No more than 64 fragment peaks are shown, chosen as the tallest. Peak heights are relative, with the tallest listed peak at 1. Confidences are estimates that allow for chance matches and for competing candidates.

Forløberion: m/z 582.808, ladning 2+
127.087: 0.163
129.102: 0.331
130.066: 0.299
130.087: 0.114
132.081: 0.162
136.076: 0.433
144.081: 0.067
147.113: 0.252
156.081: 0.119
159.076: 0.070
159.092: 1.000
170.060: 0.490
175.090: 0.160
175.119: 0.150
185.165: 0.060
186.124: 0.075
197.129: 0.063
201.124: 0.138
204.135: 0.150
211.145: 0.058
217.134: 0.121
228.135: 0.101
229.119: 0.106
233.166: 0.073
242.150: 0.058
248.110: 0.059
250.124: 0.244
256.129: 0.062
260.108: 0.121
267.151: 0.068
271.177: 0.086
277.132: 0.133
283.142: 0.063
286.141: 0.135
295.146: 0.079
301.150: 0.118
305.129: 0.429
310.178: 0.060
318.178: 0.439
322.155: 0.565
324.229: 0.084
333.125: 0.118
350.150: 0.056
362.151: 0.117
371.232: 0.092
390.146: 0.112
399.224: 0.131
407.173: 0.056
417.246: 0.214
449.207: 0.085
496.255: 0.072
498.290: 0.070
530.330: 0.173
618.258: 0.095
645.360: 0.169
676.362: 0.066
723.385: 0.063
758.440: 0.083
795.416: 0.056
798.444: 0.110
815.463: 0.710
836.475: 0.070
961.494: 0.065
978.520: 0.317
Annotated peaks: 129.10 is y1-H2O | 130.09 is y1-NH3 | 136.08 is Y immonium | 147.11 is y1 | 159.09 is W immonium | 186.12 is y2-H2O | 201.12 is internal LD-CO | 204.14 is y2 | 229.12 is internal LD | 286.14 is internal GLD | 301.15 is y3-NH3 | 318.18 is y3 | 322.16 is a2 | 350.15 is b2 | 399.22 is internal GLDL | 407.17 is b3 | 417.25 is y4 | 530.33 is y5 | 645.36 is y6 | 758.44 is y7 | 798.44 is y8-NH3 | 815.46 is y8 | 978.52 is y9
Call: WYGLDLVNGK
Probability correct: 99%
Calculated mass: 1163.5975 Da | Intensity explained: 55% | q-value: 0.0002 | Precursor neutral mass: 1163.601 Da | Order not fixed by the main ion series: none

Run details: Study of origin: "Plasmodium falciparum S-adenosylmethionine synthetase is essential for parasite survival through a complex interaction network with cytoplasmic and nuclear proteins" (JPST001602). Conditions of this sample: organism: Plasmodium falciparum; strain: NF54; extract: streptavidin pull-down of biotinylated proteins; method: nanoLC-MS/MS Orbitrap Exploris 480 DDA positive mode. The proteins were cleaved with trypsin. Fragmentation = HCD.